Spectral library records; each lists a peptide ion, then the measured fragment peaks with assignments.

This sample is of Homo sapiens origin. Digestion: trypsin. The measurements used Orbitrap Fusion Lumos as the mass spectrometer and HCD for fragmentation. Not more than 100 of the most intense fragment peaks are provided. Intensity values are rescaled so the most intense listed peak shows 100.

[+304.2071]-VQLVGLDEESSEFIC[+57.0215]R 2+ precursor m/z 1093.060
120.081 1 Imm-F
121.505 6
121.509 3
121.561 2
121.565 1
158.092 1 y1-NH3
160.179 1
160.290 2
160.296 1
175.119 11 y1
178.400 3
178.403 8
178.409 100
178.416 2
224.996 1
225.107 2
225.664 2
230.170 12
232.177 2
233.180 4
245.076 2 internal-DE
259.092 1 internal-EE
304.230 2
305.214 18 cleaved tag
318.123 9 y2-NH3
335.150 6 y2
374.119 3 internal-DEE
376.288 27 a1
401.262 1
403.279 1
404.283 60 b1
431.208 3 y3-NH3
448.234 5 y3
451.182 2 internal-SSEF
451.319 2
457.803 1
504.347 4 a2
532.342 47 b2
578.275 3 y4-NH3
595.302 16 y4
617.431 8 a3
645.426 42 b3
716.499 5 a4
724.345 3 y5
744.443 2
744.494 34 b4
801.515 10 b5
811.376 4 y6
867.452 3
898.409 17 y7
914.600 8 b6
929.124 2
1009.439 1 y8-H2O
1010.440 1 y8-H2O+i
1027.451 12 y8
1029.627 12 b7
1048.057 3
1072.556 2
1084.557 13 parent-NH3^2
1138.483 4 y9-H2O
1139.484 5 y9-H2O+i
1156.494 35 y9
1157.496 43 y9+i
1158.670 4 b8
1254.499 2 y10-NH3
1255.502 3 y10-NH3+i
1271.521 10 y10
1272.524 17
1284.704 1
1287.710 3 b9
1288.715 5
1375.747 2
1384.605 5 y11
1385.608 9 y11+i
1423.613 1 y12-H2O
1424.616 2 y12-H2O+i
1441.627 37 y12
1441.763 2
1442.630 61 y12+i
1523.685 2
1540.695 18 y13
1541.699 39
1590.814 3 b12
1591.822 4 b12+i
1653.777 10 y14
1654.782 28
1737.884 1 b13
1738.886 4
1763.820 2 y15-H2O
1764.821 14 y15-NH3
1765.816 22 y15-NH3+i
1781.835 8 y15
1782.841 34
1821.086 4
1851.988 2
1880.920 2
1881.911 8
1938.928 2
1953.943 5
1956.952 8
How sure: 99%

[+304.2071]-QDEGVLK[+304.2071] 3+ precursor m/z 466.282
178.406 5
178.413 1
185.165 2
187.072 2 internal-EG
203.143 1
230.170 6
232.177 2
233.180 3
245.077 5 internal-DE
274.654 1
282.706 5 y2^2
284.657 1
302.099 2 internal-DEG
305.215 8 cleaved tag
322.242 3
327.165 1
330.170 1
339.176 2
388.289 2
405.279 3 a1
419.258 2
433.274 21 b1
450.318 3
451.321 95 y1
461.306 1
531.275 3 b2-NH3
532.343 2
547.298 1
548.301 41 b2
563.403 2
564.405 67 y2
649.349 5 a3
663.474 2 y3
677.344 22 b3
702.342 2
706.370 4 a4
716.355 4 b4-H2O
720.495 3 y4
733.363 3
734.365 100 b4
787.428 1
805.438 15 a5
815.422 1 b5-H2O
833.433 20 b5
How sure: 99%

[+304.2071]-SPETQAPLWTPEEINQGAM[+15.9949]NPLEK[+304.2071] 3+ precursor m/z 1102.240
138.055 2
159.091 14 Imm-W
178.400 3
178.403 15
178.410 100
183.149 8 internal-PL-CO
199.107 4 internal-TP
211.144 7 internal-PL
227.102 11 internal-PE
230.113 2 internal-TQ
230.169 3
262.085 3 internal-M[+15.9949]N
288.134 2 internal-WT
305.214 4 cleaved tag
328.150 4 internal-PET
351.193 2
356.145 19 internal-PEE
359.706 2
360.199 4
369.228 2
388.288 3
390.144 2 internal-GAM[+15.9949]N
392.247 22 b1
395.753 4 y4^2
397.223 7 internal-PLW
415.222 6
424.228 7
441.234 2
450.741 2
451.320 33 y1
457.193 5 internal-TPEE
459.746 16
469.229 8 internal-PEEI
470.276 2
480.260 3
498.271 5 internal-PLWT
501.177 3
508.272 4
527.247 2 internal-PETQA
562.353 4 y2-H2O
580.363 22 y2
583.273 3 internal-PEEIN
600.298 2
618.342 14 b3
649.351 3
657.854 3
658.356 6
693.447 5 y3
694.302 3
701.381 2 b4-H2O
708.379 4
711.331 5 internal-PEEINQ
719.390 10 b4
736.416 2
772.490 6 y4-H2O
789.495 3
790.500 64 y4
819.453 4 a5
822.363 2
829.438 5 b5-H2O
847.449 36 b5
890.491 8 a6
900.474 4 b6-H2O
904.542 20 y5
917.485 3
918.486 100 b6
929.184 2
937.471 3
945.483 4 y14^2
987.578 6 y6-CH4SO
1015.539 6 b7
1051.577 8 y6
1058.619 3 y7-CH4SO
1100.470 4
1100.628 4 a8
1115.638 13 y8-CH4SO
1122.615 6 y7
1128.622 33 b8
1179.636 17 y8
1226.669 3
1243.698 2 y9-CH4SO
1270.711 2
1286.706 8 a9
1290.671 3 y9-NH3
1307.697 4 y9
1314.703 16 b9
1357.742 5 y10-CH4SO
1371.734 4
1387.747 2 a10
1397.741 7 b10-H2O
1415.749 21 b10
1421.738 8 y10
1534.827 2 y11
1771.903 3
1808.944 2
1821.294 3
1825.959 4 y14-CH4SO
1826.960 5 y14-CH4SO+i
1889.964 3 y14
1890.966 5 y14+i
How sure: 99%

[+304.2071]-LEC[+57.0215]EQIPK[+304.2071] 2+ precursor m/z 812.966
110.071 5
136.076 3
138.055 2
156.077 3
169.133 3
173.149 2
175.119 3
178.405 82
178.412 51
178.416 4
230.170 24
232.176 6
233.180 11
286.161 3
305.214 20 cleaved tag
323.225 7
339.130 2
388.288 11
390.303 5 a1
398.237 2
406.732 7
418.139 4 internal-C[+57.0215]EQ
418.298 19 b1
426.749 5
442.251 3
442.274 4
451.320 51 y1
458.912 3
459.246 3
468.278 6
483.290 2
509.270 2
519.347 4 a2
538.352 5
545.624 3
545.960 2
547.342 8 b2
548.373 100 y2
571.317 5
581.363 4
584.316 5
598.322 3
598.355 2
598.388 15
625.384 10
638.314 6
661.457 7 y3
669.427 4
675.363 2
679.429 2
684.399 5
697.422 2
707.371 7 b3
712.415 2
716.392 3
738.468 3
753.932 4
790.516 4
795.468 7
796.452 2
804.460 5
804.953 8
808.348 2
808.420 3 a4
808.474 3
818.436 3
836.414 9 b4
837.417 12
854.447 4
911.480 2
913.439 2
918.424 2
922.437 2
923.439 3
929.446 3
936.478 8 a5
964.472 35 b5
965.475 56
976.436 7
982.518 3
1049.561 7 a6
1050.564 11
1077.556 29 b6
1078.560 62
1079.578 7
1176.561 2
1207.631 3 y7
1208.633 5
1321.716 3
1393.757 3
1396.770 3
1423.823 3
1447.767 4
1453.781 4
1463.799 8
1464.790 18
1465.782 22
1468.798 15
1469.796 19
1470.805 24
How sure: 99%

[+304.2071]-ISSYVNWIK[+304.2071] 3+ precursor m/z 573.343
136.076 21 Imm-Y
159.092 62 Imm-W
170.060 2
178.408 27
187.087 2
198.128 1
214.119 4 internal-VN
230.170 6
232.177 1
233.180 2
255.149 2
256.108 2
272.176 4
273.135 9 internal-NW-CO
284.103 4
301.129 4 internal-NW
305.214 6 cleaved tag
367.232 3 y3-NH3^2
369.192 2
369.211 2
383.172 1
388.288 2
390.304 3 a1
414.214 1 internal-NWI
418.299 13 b1
427.751 1
450.318 5
451.320 100 y1
461.305 1
505.331 6 b2
508.342 1
546.296 1
548.375 2
555.302 3
563.402 2
564.371 2 a3
564.404 56 y2
567.667 2 parent-NH3^3
569.299 4
577.812 4
591.360 1
592.363 29 b3
611.843 2
709.419 1
727.431 12 a4
737.415 10 b4-H2O
739.395 1
750.483 10 y3
754.424 2
755.426 58 b4
826.499 3 a5
847.499 2 y4-NH3
854.494 27 b5
858.489 1
864.526 7 y4
871.522 1
923.514 1
940.542 4 a6
967.538 2
968.536 48 b6
984.589 2
988.599 1
990.605 3
1093.618 2
1126.618 2 a7
1154.617 2 b7
How sure: 99%